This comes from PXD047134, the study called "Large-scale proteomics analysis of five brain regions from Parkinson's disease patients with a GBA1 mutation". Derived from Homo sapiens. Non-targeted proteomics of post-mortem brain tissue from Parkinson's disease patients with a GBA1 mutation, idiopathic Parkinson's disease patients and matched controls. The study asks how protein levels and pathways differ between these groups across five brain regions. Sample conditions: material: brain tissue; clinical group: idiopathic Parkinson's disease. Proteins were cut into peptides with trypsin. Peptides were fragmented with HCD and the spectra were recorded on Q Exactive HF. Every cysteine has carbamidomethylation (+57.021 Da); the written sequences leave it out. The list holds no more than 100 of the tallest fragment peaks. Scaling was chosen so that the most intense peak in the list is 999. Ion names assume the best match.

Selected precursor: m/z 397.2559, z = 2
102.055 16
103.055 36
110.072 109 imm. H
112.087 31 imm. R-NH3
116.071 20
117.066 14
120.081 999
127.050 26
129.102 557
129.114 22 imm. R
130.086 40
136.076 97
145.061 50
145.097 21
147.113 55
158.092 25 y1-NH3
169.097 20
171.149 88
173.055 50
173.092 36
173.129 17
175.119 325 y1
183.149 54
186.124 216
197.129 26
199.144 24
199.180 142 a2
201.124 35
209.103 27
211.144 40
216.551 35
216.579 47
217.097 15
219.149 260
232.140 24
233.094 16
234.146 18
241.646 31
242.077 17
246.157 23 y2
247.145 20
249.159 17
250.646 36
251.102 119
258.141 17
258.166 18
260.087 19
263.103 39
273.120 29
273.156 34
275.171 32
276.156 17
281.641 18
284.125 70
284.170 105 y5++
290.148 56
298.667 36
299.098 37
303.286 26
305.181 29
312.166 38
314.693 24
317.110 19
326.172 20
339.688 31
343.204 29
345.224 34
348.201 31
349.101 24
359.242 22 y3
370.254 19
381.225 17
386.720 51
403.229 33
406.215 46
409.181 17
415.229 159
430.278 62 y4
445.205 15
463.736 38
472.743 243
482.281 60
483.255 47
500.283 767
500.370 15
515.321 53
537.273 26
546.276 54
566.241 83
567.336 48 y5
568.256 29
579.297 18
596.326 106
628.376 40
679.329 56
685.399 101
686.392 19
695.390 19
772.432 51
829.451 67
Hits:
1) LLHALAR (0.90)
Modifications: none
Elemental formula: C36H64N12O8
Mass error: +0.3 ppm
Bond coverage: 5 of 6
Observed mass: 792.497 Da
Further peaks fit a co-eluting peptide: IICMGAK (2+, m/z 396.71): y1 147.113, y3 275.171, y4 406.215, y5 566.241, y6 679.329